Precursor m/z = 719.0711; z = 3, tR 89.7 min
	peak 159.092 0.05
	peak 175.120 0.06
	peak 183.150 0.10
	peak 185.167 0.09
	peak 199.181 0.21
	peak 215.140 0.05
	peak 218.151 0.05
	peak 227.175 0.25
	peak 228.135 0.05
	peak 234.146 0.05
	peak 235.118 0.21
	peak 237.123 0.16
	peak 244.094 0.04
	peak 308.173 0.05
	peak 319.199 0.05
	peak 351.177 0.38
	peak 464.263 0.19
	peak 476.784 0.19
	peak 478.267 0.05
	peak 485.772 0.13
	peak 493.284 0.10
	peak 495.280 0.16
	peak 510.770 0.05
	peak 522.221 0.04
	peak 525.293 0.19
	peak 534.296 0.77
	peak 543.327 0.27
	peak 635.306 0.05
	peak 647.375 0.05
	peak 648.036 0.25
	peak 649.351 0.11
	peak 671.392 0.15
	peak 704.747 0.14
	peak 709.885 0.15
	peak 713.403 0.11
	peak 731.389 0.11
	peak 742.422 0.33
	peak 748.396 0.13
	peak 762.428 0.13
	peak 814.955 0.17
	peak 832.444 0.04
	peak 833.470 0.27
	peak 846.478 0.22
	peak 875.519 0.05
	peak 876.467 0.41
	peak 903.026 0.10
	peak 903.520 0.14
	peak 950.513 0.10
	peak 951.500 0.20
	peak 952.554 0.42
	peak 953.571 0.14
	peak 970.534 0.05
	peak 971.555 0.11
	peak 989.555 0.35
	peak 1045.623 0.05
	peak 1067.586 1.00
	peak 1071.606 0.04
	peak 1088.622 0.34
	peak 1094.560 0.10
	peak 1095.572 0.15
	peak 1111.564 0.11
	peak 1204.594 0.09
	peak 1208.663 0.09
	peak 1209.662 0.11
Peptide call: [Carbamyl]-AVHLANLNLVPHSVAASVTAK
Confidence: high
Runners-up: none
Chemical formula: C95H159N29O28; Theoretical neutral mass: 2154.1909 Da; Error: +0.2 ppm; Share of listed intensity explained: 55%; Order taken from the database: A1-V2, A5-L7, S13-V14, A15-V18, A20-K21
Interpreted peaks: 218.151 -> y2+ +AK, 319.199 -> y3+ +T, 647.375 -> y7+, 833.470 -> y9+ +SV, 970.534 -> y10+ +H, 485.772 -> y10++, 1067.586 -> y11+ +P, 534.296 -> y11++, 846.478 -> y17++, 903.026 -> y18++ +L, 971.555 -> y19++ +H, 648.036 -> y19+++, 351.177 -> b3+ +[Carbamyl]-AVH, 464.263 -> b4+ +L, 762.428 -> b7+ +ANL, 876.467 -> b8+ +N, 989.555 -> b9+ +L, 495.280 -> b9++, 1088.622 -> b10+ +V, 525.293 -> y11-H2O++, 1071.606 -> b10-NH3+, 713.403 -> p-NH3+++, 228.135 -> int. NL, 235.118 -> int. PH, 903.520 -> y18++ 13C

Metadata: Organism: Homo sapiens. Conditions of this sample: strain: U2OS; treatment: untreated; time: 0 h; extract: His10-SUMO-2 conjugate purification (denaturing). The protease here was trypsin. Ion dissociation was performed by HCD.